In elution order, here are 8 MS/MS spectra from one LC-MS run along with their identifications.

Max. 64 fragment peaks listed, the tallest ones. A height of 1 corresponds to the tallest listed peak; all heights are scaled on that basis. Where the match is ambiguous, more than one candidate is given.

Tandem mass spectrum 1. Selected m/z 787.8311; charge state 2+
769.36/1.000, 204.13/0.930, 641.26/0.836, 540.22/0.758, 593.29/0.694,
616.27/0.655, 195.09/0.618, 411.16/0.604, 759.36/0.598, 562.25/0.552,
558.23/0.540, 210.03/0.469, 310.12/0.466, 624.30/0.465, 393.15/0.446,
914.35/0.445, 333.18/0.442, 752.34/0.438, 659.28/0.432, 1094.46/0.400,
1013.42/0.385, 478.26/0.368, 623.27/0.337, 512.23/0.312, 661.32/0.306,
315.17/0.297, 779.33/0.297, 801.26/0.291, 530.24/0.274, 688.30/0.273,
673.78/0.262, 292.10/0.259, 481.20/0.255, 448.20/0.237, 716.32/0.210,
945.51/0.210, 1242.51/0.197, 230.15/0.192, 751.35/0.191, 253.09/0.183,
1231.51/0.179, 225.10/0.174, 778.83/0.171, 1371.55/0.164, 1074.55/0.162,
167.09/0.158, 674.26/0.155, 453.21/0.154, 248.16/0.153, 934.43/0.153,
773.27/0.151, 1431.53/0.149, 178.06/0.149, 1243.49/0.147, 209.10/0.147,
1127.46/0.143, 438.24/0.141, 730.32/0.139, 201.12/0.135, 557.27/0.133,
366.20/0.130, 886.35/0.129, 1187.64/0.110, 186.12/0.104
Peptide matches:
- DLDHC[+57.0215]C[+57.0215]LVNDEGK: almost certain, 99%
Mods: carbamidomethylation on C5 and carbamidomethylation on C6 | Mass error: -1.6 ppm | Share of listed intensity explained: 37% | Bonds covered: 11 of 12 | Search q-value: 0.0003
Annotated peaks:
204.13 y2
616.27 y10 2+
562.25 y5
914.35 b7
333.18 y3
1094.46 y9
1013.42 b8
661.32 y6
315.17 y3-H2O
779.33 parent-NH3 2+
801.26 b6
673.78 y11 2+
481.20 b4
448.20 y4
1242.51 b10
1231.51 y10
778.83 parent-H2O 2+
1371.55 b11
453.21 a4
934.43 y8
773.27 a6
1127.46 b9
730.32 y12 2+
201.12 a2
886.35 a7
186.12 y2-H2O

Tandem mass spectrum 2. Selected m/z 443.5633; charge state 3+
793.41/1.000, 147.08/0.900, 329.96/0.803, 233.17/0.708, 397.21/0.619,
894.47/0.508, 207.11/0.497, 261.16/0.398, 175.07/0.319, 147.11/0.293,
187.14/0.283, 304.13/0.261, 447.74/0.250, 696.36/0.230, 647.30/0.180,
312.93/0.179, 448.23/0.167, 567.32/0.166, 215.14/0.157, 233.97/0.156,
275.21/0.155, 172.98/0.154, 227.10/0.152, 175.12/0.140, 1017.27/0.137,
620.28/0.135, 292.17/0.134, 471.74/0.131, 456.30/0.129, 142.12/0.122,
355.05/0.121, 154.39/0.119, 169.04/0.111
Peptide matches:
- SSFLTPEEYKK: almost certain, 99%
Mods: none | Mass error: +1.6 ppm | Share of listed intensity explained: 65% | Bonds covered: 7 of 10 | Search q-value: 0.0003
Annotated peaks:
793.41 y6
147.08 a2
233.17 int. FL-CO
397.21 y6 2+
894.47 y7
261.16 int. FL
175.07 b2
147.11 y1
187.14 int. LT-CO
304.13 b3-H2O
447.74 y7 2+
696.36 y5
567.32 y4
215.14 int. LT
275.21 y2
292.17 int. YK

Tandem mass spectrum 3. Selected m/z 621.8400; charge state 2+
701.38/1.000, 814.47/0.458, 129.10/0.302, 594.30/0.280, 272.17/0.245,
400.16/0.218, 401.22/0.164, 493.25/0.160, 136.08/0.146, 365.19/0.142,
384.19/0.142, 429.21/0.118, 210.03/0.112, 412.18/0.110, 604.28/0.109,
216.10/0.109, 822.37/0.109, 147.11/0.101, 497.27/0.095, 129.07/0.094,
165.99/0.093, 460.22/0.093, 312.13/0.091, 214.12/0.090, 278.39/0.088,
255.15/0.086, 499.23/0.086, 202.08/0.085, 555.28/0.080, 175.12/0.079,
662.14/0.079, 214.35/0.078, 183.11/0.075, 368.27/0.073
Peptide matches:
- AGSNVLPENTLK: highly likely, 90%
Mods: none | Mass error: +3.1 ppm | Share of listed intensity explained: 49% | Bonds covered: 5 of 11 | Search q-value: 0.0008
Annotated peaks:
701.38 y6
814.47 y7
129.10 y1-H2O
401.22 a5
429.21 b5
412.18 b5-NH3
216.10 b3
147.11 y1
129.07 b2
312.13 b4-H2O
555.28 int. PENTL

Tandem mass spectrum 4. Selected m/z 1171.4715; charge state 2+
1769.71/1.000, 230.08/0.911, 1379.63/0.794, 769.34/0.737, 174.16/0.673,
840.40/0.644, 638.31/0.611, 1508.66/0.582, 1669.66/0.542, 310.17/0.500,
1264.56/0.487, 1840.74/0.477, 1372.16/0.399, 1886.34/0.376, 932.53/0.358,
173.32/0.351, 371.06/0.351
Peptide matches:
- NDGNTATC[+57.0215]EDFNYAMEQAYK: highly likely, 90%
Mods: carbamidomethylation on C8 | Mass error: +0.9 ppm | Share of listed intensity explained: 61% | Bonds covered: 9 of 19 | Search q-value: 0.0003
Annotated peaks:
1769.71 y14
230.08 b2
769.34 y6
840.40 y7
638.31 y5
1508.66 y12
310.17 y2
1264.56 y10
1840.74 y15

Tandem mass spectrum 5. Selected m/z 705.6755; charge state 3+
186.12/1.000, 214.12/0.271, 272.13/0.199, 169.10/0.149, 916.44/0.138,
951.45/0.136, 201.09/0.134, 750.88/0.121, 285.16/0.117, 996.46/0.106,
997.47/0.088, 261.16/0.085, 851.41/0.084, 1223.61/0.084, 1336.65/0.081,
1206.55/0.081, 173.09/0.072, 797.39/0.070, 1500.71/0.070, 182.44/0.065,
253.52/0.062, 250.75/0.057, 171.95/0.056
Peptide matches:
- NVAEAMYLNIKDEDTFNK: highly likely, 90%
Mods: none | Mass error: +2.7 ppm | Share of listed intensity explained: 74% | Bonds covered: 7 of 17 | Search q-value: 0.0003
Annotated peaks:
186.12 a2
214.12 b2
272.13 int. AEA
951.45 y16 2+
201.09 int. AE
285.16 b3
996.46 y8
261.16 y2
851.41 y14 2+
1223.61 y10
1336.65 y11
1206.55 y10-NH3
173.09 int. AE-CO

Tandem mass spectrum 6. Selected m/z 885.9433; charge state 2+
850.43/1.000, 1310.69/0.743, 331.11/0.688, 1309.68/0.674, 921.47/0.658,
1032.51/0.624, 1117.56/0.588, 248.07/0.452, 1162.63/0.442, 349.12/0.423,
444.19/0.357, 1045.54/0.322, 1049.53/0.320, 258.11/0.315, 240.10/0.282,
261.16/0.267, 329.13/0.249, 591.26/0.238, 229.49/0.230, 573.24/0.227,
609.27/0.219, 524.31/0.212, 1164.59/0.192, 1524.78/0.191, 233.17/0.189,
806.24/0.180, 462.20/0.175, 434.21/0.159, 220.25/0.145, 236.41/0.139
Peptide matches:
- SC[+57.0215]TIFIQAPNDYTIK: almost certain, 99%
Mods: carbamidomethylation on C2 | Mass error: +3.5 ppm | Share of listed intensity explained: 72% | Bonds covered: 8 of 14 | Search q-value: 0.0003
Annotated peaks:
850.43 y7
1310.69 y11 isotope
331.11 b3-H2O
1309.68 y11
921.47 y8
1032.51 y9-NH3
248.07 b2
1162.63 y10
349.12 b3
444.19 b4-H2O
1049.53 y9
261.16 int. IF
591.26 b5-H2O
609.27 b5
524.31 y4
233.17 int. IF-CO
462.20 b4
434.21 a4

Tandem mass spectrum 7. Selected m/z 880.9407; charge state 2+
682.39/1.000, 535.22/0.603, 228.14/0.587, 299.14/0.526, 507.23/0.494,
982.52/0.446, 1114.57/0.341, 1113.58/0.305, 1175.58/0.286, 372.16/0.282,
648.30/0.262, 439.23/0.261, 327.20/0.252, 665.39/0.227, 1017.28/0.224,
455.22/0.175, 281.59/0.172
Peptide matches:
- [-17.0265]-QPYYLMSNVPLNNPK: highly likely, 90%
Mods: cyclisation to pyroglutamate on the N-terminus | Mass error: +3.7 ppm | Share of listed intensity explained: 74% | Bonds covered: 5 of 14 | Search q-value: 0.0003
Annotated peaks:
682.39 y6
535.22 b4
228.14 int. LN
507.23 a4
982.52 y9
1114.57 y10 isotope
1113.58 y10
372.16 b3
648.30 b5
439.23 int. PLNN
455.22 y4-NH3

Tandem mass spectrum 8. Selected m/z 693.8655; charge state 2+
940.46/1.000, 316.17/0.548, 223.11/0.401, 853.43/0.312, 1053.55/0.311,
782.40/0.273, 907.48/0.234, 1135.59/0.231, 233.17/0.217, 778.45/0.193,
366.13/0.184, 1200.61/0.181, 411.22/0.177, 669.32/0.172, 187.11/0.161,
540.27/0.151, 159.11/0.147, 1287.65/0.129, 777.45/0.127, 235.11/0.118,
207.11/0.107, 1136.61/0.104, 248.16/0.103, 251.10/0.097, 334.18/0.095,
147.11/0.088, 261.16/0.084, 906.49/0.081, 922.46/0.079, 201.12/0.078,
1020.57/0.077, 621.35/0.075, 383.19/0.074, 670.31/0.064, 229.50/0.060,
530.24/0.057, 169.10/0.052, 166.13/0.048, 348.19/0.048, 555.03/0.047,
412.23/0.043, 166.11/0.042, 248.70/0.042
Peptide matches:
- VSFLSALEEYTK: almost certain, 99%
Mods: none | Mass error: +6.2 ppm | Share of listed intensity explained: 68% | Bonds covered: 11 of 11 | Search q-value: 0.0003
Annotated peaks:
940.46 y8
316.17 b3-H2O
853.43 y7
1053.55 y9
782.40 y6
233.17 int. FL-CO
1200.61 y10
411.22 y3
669.32 y5
187.11 b2
540.27 y4
159.11 a2
1287.65 y11
235.11 int. SF
207.11 int. SF-CO
248.16 y2
334.18 b3
147.11 y1
261.16 int. FL
922.46 y8-H2O
201.12 int. LS
383.19 y6-NH3 2+
169.10 b2-H2O
348.19 int. SFL

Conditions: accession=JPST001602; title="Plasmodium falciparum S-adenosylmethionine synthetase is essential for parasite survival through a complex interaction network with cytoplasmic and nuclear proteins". The sample: organism: Plasmodium falciparum; strain: NF54; extract: streptavidin pull-down of biotinylated proteins; method: nanoLC-MS/MS Orbitrap Exploris 480 DDA positive mode. Proteins were cut into peptides with trypsin. Dissociation method: HCD.